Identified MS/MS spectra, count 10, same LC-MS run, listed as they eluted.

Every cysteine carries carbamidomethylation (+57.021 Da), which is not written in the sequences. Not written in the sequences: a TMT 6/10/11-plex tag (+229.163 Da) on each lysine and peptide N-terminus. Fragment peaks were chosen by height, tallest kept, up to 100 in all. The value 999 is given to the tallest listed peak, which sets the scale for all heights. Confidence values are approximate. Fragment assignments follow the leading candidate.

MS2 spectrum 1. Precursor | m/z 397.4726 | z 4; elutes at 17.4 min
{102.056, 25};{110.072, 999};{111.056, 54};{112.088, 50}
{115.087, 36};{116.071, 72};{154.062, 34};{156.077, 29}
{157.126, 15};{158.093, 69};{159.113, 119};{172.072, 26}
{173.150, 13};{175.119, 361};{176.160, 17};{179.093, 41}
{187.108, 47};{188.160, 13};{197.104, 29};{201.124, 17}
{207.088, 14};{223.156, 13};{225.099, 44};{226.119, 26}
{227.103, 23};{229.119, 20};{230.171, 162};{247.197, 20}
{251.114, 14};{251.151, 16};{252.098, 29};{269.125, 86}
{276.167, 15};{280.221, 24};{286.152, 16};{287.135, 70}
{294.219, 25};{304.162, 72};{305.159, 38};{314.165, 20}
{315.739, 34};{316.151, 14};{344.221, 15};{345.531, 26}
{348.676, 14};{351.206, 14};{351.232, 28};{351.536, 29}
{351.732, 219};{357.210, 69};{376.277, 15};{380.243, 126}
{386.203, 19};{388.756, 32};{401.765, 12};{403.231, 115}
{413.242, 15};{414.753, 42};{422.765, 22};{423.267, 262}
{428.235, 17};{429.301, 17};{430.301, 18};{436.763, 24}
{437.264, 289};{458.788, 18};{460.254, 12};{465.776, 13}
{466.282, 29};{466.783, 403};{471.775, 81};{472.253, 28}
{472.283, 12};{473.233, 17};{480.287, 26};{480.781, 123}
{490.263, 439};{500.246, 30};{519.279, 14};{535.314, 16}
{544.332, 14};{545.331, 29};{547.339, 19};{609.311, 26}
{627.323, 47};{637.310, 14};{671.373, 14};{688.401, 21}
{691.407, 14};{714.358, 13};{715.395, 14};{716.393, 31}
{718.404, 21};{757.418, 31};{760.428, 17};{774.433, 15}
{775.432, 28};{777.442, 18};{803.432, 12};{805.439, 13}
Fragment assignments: imm. H at 110.072, y(4) at 490.263, y(1) at 175.119, b(4)++ at 437.264, b(2)++ at 351.732, intact tag at 230.171, b(3)++ at 380.243, b(5)++ at 480.781, internal SV-CO at 159.113, y(3) at 403.231, b(5)-H2O++ at 471.775, y(2) at 304.162, y(2)-NH3 at 287.135, y(1)-NH3 at 158.093, imm. R-NH3 at 112.088, internal SV at 187.108, y(5) at 627.323, internal SH at 225.099, y(5)-H2O++ at 305.159, internal SH-CO at 197.104, y(4)-H2O at 472.253, y(5)-H2O at 609.311, internal GN at 172.072, imm. E at 102.056, b(1)++ at 294.219, y(5)++ at 314.165, internal VE at 229.119, y(3)-NH3 at 386.203, internal VE-CO at 201.124, y(4)-NH3 at 473.233, y(2)-H2O at 286.152, internal SVE at 316.151, y(6)-H2O++ at 348.676, internal SH-H2O at 207.088, y(6) at 714.358
Potential peptides:
1) KDGNSHSVER - high
Precursor mass error: +2.2 ppm

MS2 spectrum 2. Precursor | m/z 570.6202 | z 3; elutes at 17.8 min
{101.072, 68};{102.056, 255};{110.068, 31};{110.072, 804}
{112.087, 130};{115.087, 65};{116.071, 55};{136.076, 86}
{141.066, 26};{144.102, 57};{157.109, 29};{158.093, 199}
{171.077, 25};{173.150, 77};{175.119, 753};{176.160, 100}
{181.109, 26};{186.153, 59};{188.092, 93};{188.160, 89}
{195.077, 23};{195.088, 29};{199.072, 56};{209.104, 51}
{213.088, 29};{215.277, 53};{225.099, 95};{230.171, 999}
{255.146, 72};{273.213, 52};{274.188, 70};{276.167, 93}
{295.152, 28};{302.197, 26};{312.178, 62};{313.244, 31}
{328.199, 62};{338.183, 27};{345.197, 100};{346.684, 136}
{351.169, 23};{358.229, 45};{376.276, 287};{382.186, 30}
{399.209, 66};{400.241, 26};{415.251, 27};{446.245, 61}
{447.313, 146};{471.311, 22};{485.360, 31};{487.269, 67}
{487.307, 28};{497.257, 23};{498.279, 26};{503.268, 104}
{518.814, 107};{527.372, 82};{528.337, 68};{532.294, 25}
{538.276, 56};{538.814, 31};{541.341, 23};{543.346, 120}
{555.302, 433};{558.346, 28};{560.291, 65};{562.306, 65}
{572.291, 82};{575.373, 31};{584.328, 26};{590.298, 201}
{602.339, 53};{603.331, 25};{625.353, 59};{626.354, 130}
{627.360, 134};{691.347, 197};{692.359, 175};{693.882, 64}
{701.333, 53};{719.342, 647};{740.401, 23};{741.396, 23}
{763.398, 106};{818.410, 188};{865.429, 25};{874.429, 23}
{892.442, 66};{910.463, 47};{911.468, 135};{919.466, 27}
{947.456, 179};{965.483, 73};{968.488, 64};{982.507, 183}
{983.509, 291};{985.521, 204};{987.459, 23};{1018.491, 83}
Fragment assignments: intact tag at 230.171, imm. H at 110.072, y(1) at 175.119, b(5) at 719.342, y(5) at 555.302, imm. E at 102.056, b(4) at 590.298, y(1)-NH3 at 158.093, a(5) at 691.347, b(6) at 818.410, b(7) at 947.456, y(6) at 692.359, y(6)++ at 346.684, imm. R-NH3 at 112.087, y(7) at 763.398, b(3) at 503.268, b(1) at 345.197, internal SH at 225.099, b(8) at 1018.491, b(4)-H2O at 572.291, y(3) at 399.209, y(8) at 892.442, a(4) at 562.306, y(2) at 312.178, b(2) at 446.245, y(5)-NH3 at 538.276, b(5)-H2O at 701.333, internal AH at 209.104, y(3)-NH3 at 382.186, y(1)-H2O at 157.109, internal HG at 195.088, y(2)-NH3 at 295.152, internal AH-CO at 181.109, y(4) at 498.279, y(8)-H2O at 874.429
Potential peptides:
1) DTGSEVEAHGVSHR - high
Precursor mass error: +3.3 ppm

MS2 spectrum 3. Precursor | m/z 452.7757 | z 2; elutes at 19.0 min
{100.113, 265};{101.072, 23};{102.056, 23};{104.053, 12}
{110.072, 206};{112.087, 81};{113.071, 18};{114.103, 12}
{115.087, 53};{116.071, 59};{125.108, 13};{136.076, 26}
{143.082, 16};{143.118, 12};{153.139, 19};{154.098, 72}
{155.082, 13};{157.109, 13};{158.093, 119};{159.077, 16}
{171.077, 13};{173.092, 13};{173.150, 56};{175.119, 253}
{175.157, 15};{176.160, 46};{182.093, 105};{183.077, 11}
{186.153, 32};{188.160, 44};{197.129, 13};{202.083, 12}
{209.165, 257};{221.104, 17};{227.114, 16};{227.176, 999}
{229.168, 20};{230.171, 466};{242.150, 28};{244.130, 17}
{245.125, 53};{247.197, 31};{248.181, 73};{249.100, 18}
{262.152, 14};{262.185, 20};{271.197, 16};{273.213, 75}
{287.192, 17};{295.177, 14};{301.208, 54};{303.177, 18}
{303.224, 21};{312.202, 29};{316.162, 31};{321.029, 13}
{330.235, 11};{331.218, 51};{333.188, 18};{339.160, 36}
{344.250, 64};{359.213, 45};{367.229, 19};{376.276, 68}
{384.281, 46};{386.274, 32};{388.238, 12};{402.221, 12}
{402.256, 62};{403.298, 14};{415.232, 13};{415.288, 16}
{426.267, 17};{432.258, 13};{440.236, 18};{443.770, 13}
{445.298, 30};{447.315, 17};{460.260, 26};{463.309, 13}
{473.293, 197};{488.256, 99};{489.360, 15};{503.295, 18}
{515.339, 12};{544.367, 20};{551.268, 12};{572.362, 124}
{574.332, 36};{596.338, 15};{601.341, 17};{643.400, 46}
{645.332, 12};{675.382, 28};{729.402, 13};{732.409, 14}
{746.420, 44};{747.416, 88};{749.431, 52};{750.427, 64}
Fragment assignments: intact tag at 230.171, y(1) at 175.119, b(3) at 473.293, b(4) at 572.362, y(1)-NH3 at 158.093, imm. R-NH3 at 112.087, b(2) at 402.256, y(2)-NH3 at 245.125, b(1) at 331.218, b(5) at 643.400, y(6) at 574.332, y(3)-NH3 at 316.162, a(3) at 445.298, a(1) at 303.224, a(4) at 544.367, y(5) at 503.295, y(3) at 333.188, y(2) at 262.152, p-H2O++ at 443.770, y(4)-NH3 at 415.232, y(1)-H2O at 157.109, y(4) at 432.258
Potential peptides:
1) TAAVASR - high
Precursor mass error: +3.1 ppm

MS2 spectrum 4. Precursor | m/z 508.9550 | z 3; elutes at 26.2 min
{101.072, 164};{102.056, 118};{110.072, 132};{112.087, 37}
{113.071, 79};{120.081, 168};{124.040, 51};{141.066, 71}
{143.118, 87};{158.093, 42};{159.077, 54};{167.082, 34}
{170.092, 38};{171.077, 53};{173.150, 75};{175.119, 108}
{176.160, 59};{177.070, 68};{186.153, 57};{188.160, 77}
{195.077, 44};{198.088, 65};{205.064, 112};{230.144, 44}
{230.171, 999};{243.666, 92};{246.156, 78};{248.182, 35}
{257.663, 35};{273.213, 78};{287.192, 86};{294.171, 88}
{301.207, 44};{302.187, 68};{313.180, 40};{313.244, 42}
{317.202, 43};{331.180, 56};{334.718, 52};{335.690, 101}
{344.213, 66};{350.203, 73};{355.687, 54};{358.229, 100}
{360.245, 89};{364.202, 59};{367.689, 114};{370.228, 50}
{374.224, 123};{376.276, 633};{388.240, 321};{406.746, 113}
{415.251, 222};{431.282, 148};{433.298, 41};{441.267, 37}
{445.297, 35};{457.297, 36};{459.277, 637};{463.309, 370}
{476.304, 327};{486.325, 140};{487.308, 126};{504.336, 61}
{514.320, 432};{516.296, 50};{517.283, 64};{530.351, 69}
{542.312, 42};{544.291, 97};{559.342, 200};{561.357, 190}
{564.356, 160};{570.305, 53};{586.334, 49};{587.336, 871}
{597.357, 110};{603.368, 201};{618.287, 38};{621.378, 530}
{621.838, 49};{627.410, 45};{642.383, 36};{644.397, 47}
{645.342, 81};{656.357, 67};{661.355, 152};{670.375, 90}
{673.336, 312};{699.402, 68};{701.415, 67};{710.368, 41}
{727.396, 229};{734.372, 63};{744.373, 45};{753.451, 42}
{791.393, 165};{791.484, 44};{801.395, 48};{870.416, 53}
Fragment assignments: intact tag at 230.171, b(4) at 587.336, b(3) at 459.277, y(1) at 376.276, y(4) at 621.378, y(2) at 463.309, b(2) at 388.240, b(6)-CH4SO at 727.396, y(4)-H2O at 603.368, a(4) at 559.342, b(6) at 791.393, imm. Q at 101.072, y(3) at 564.356, a(3) at 431.282, b(5)-CH4SO at 670.375, a(2) at 360.245, b(1) at 287.192, y(4)-H2O++ at 302.187, b(5) at 734.372, b(4)-NH3 at 570.305, b(2)-H2O at 370.228, y(6) at 791.484, b(3)-H2O at 441.267, y(2)-H2O at 445.297
Potential peptides:
1) GTAQM[+15.9949]GLGTSK - high
Precursor mass error: +3.2 ppm

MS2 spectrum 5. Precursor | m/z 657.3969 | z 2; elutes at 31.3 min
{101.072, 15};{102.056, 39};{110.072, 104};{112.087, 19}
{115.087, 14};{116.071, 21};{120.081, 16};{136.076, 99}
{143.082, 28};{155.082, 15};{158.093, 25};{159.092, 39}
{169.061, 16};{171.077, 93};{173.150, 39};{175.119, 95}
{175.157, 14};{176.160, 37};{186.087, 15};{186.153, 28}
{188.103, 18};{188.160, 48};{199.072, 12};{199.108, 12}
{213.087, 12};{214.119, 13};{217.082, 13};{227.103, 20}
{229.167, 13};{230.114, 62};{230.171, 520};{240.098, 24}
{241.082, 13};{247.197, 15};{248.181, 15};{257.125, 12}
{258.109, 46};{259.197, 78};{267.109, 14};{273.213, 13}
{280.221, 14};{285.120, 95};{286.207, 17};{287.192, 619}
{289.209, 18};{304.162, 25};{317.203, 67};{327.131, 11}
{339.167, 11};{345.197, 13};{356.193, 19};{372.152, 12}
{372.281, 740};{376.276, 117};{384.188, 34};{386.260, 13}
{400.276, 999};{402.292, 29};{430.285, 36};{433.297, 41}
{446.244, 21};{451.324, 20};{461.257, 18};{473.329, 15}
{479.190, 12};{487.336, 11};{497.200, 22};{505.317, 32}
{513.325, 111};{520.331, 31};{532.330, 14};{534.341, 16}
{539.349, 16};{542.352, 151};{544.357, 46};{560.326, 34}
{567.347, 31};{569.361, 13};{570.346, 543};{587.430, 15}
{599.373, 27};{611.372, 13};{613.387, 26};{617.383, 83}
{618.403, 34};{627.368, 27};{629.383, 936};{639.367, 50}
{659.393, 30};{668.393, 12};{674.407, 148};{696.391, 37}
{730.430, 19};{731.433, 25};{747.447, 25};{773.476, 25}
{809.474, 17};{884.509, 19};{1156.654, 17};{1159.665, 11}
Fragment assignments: intact tag at 230.171, y(1) at 376.276, imm. H at 110.072, b(1) at 317.203, imm. E at 102.056, b(4) at 696.391, b(2) at 430.285, y(3) at 618.403, y(2) at 505.317, b(3) at 567.347, a(2) at 402.292, y(4) at 747.447, y(5) at 884.509, a(1) at 289.209, b(5) at 809.474, a(3) at 539.349, a(4) at 668.393
Potential peptides:
1) SIHELEK - fairly high
Precursor mass error: +2.7 ppm

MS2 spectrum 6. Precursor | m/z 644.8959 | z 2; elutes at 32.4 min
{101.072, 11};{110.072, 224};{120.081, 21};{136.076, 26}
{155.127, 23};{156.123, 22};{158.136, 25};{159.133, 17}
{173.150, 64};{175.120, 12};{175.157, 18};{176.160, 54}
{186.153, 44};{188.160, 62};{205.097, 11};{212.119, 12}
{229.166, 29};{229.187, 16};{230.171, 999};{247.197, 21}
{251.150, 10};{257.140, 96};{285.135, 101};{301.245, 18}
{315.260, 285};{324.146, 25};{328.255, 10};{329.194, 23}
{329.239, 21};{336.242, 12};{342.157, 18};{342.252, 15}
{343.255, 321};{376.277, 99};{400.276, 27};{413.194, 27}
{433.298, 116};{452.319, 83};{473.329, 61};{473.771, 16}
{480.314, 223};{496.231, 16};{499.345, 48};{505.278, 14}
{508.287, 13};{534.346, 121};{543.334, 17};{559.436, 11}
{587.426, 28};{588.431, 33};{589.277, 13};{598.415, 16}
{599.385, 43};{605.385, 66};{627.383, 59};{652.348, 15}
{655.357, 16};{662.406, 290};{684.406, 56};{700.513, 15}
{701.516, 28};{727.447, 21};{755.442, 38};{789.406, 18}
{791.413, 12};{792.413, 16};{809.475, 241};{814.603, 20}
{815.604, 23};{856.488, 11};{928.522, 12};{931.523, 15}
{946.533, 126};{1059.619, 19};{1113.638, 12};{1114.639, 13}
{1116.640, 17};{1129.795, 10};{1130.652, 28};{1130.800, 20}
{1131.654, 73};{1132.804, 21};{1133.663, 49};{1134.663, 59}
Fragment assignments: intact tag at 230.171, b(1) at 343.255, y(5) at 662.406, a(1) at 315.260, y(6) at 809.475, imm. H at 110.072, b(2) at 480.314, y(7) at 946.533, y(3) at 534.346, y(2) at 433.298, internal HF at 285.135, y(1) at 376.277, internal HF-CO at 257.140, a(2) at 452.319, y(4) at 605.385, b(3) at 627.383, b(4) at 684.406, a(3) at 599.385, b(5) at 755.442, internal HFGA at 413.194, imm. F at 120.081, a(5) at 727.447, internal HFG at 342.157, y(7)++ at 473.771, y(7)-H2O at 928.522, internal FG at 205.097, b(6) at 856.488
Potential peptides:
1) IHFGATGK - high
Precursor mass error: +5.2 ppm

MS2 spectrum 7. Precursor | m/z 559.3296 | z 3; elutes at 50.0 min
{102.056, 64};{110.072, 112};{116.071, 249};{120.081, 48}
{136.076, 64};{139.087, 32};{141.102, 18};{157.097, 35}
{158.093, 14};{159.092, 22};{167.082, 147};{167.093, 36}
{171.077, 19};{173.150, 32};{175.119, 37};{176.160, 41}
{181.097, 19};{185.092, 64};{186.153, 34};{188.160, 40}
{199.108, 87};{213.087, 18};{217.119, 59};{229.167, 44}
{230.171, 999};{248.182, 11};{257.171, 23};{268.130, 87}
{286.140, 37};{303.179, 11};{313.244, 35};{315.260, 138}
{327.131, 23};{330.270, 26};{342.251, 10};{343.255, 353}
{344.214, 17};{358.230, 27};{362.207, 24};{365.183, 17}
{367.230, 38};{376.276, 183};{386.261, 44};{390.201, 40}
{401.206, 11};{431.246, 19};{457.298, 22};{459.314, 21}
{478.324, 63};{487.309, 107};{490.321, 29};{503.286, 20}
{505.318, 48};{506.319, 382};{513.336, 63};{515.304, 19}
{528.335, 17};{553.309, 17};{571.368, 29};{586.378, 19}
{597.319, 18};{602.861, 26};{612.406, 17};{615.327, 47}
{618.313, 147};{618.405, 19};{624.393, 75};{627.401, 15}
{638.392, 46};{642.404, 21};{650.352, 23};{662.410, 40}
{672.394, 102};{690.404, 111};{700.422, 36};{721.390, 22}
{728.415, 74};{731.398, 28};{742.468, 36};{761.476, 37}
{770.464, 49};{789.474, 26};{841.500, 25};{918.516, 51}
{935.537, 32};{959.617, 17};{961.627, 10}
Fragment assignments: intact tag at 230.171, b(2) at 506.319, b(1) at 343.255, y(1) at 116.071, a(1) at 315.260, b(4) at 690.404, b(4)-H2O at 672.394, y(2)-H2O at 199.108, imm. E at 102.056, imm. Y at 136.076, a(2) at 478.324, y(2) at 217.119, b(6) at 918.516, internal PSVEK at 770.464, b(7)++ at 638.392, a(4) at 662.410, a(5) at 761.476, y(3)-H2O at 286.140, b(5) at 789.474, internal VEK at 586.378, y(4) at 401.206
Potential peptides:
1) LYPSVEKPSTP - high
Precursor mass error: +4.3 ppm

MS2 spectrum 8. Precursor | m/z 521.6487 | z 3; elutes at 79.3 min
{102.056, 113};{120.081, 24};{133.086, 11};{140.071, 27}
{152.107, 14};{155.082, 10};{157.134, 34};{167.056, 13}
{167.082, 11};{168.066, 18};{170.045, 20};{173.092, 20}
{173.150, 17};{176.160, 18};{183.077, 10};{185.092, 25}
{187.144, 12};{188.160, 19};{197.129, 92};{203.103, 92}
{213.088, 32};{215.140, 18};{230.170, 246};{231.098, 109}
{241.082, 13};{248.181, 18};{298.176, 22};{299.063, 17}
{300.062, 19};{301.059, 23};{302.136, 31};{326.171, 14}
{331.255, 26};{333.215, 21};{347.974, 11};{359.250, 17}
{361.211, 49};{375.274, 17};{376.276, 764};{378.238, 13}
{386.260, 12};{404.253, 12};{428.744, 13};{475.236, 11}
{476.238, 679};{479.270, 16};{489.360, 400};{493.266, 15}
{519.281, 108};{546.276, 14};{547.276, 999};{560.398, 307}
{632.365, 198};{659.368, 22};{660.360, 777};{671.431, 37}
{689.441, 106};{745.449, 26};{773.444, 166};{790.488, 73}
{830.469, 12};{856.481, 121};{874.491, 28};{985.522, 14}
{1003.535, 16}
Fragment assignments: b(3) at 547.276, b(4) at 660.360, y(1) at 376.276, b(2) at 476.238, y(2) at 489.360, y(3) at 560.398, intact tag at 230.170, a(4) at 632.365, b(5) at 773.444, b(6)-H2O at 856.481, imm. E at 102.056, internal TE at 231.098, a(3) at 519.281, y(4) at 689.441, internal TE-CO at 203.103, internal LT-H2O at 197.129, y(5) at 790.488, b(1) at 361.211, y(4)-H2O at 671.431, internal TE-H2O at 213.088, internal TEA at 302.136, b(6) at 874.491, a(5) at 745.449, a(1) at 333.215, internal LT at 215.140, y(1)-NH3 at 359.250, b(7) at 1003.535, b(7)-H2O at 985.522, internal LT-CO at 187.144
Potential peptides:
1) MDAILTEAIK - high
Precursor mass error: +5.6 ppm

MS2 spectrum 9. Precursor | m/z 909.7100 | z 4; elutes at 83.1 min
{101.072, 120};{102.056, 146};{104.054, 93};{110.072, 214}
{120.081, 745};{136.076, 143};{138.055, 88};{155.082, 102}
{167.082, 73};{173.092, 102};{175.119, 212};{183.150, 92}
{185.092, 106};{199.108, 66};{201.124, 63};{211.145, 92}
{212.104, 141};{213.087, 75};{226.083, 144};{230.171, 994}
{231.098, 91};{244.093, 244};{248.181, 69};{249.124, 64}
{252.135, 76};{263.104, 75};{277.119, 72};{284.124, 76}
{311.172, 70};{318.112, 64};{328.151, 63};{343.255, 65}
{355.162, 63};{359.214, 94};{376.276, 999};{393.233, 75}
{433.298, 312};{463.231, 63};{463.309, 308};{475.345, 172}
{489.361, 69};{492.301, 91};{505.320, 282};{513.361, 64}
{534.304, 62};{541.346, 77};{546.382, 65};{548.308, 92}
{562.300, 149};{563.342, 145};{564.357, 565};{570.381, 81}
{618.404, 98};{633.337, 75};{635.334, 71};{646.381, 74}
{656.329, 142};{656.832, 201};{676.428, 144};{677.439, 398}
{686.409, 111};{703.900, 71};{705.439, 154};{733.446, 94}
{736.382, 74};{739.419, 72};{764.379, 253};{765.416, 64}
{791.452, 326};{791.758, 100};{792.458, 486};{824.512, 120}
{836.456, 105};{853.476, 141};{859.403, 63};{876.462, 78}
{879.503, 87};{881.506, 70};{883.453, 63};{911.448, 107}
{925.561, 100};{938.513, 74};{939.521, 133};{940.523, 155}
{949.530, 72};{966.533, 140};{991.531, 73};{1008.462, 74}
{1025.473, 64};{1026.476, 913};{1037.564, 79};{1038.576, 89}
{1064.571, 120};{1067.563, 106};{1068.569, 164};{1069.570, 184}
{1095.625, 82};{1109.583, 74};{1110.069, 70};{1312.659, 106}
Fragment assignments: y(1) at 376.276, intact tag at 230.171, b(7) at 1026.476, imm. F at 120.081, y(3) at 564.357, y(4) at 677.439, y(2) at 463.309, b(5) at 764.379, internal PPGPNV at 562.300, imm. E at 102.056, y(5) at 824.512, b(6) at 911.448, y(6) at 925.561, imm. M at 104.054, b(3) at 548.308, y(8)-CH4SO at 1095.625, internal PPG at 252.135, a(5) at 736.382, b(7)-H2O at 1008.462, b(4) at 635.334, internal PNV at 311.172, internal PPGPN at 463.231, a(6) at 883.453
Potential peptides:
1) FGNSEFDPPGPNVATTTVSDDVSM[+15.9949]TFITSK - fairly high
Precursor mass error: +9.7 ppm

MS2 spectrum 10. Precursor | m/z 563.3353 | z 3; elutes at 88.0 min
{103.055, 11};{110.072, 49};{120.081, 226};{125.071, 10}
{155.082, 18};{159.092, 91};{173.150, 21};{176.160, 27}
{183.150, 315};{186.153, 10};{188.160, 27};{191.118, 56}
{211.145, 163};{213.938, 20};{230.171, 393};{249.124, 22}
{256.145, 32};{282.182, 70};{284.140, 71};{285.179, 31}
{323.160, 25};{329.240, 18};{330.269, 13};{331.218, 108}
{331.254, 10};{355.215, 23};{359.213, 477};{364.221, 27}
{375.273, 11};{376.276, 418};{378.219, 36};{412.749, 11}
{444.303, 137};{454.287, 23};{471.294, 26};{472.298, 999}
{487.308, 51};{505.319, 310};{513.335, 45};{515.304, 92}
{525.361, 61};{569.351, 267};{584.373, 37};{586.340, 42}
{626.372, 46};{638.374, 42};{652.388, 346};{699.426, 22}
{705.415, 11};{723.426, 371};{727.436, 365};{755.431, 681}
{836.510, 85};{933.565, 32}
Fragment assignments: b(2) at 472.298, b(4) at 755.431, b(1) at 359.213, y(1) at 376.276, intact tag at 230.171, y(4) at 723.426, a(4) at 727.436, y(3) at 652.388, internal LP-CO at 183.150, y(2) at 505.319, b(3) at 569.351, imm. F at 120.081, internal LP at 211.145, a(2) at 444.303, a(1) at 331.218, imm. W at 159.092, y(5) at 836.510, internal PW at 284.140, internal PLA at 282.182, y(2)-H2O at 487.308, internal PW-CO at 256.145, y(6) at 933.565, b(2)-H2O at 454.287, y(4)-H2O at 705.415
Potential peptides:
1) ELPWPLAFEK - high
Precursor mass error: +5.3 ppm

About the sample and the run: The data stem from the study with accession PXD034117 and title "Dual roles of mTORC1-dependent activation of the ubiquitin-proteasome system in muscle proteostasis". Sample: Mus musculus. Cleavage enzyme: trypsin. Note that the instrument was Q Exactive HF.